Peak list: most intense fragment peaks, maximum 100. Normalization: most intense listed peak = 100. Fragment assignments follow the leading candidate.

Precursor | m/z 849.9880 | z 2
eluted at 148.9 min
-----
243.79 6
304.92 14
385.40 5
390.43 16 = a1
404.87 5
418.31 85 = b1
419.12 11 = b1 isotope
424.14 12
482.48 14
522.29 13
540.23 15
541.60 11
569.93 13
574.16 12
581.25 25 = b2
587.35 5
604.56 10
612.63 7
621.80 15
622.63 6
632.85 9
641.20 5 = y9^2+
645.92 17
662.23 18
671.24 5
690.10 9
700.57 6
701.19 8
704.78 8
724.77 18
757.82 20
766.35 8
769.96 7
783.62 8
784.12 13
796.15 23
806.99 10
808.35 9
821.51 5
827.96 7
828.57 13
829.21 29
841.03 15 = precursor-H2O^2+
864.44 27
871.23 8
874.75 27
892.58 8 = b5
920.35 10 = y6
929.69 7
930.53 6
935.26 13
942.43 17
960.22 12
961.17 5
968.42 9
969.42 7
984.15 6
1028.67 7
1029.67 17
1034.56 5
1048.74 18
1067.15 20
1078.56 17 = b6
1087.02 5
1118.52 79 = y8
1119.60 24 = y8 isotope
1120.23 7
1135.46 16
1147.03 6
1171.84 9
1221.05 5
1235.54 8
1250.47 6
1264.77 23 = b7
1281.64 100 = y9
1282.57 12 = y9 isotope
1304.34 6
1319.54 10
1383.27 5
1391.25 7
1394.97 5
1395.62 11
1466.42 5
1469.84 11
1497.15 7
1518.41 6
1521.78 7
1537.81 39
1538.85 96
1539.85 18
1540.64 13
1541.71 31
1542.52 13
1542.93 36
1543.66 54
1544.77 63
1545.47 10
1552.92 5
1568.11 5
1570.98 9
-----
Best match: [+304.2071]-IYPTIWWLFR, firm, 99%
Modified residues: a TMTpro tag on the N-terminus; Formula: C81[13C]7H124N16[15N]2O16; Monoisotopic mass: 1697.9618 Da; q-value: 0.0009

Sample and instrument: Organism: Mus musculus. Experimental condition: material: retina; mixed conditions: nine mouse strains at 4, 12 and 18 months, both sexes, plus pooled carrier channel. Protease used: trypsin. The mass spectrometer used was Orbitrap Eclipse, with CID as the fragmentation method. Fragment masses are of low resolution, good to about 0.5 m/z.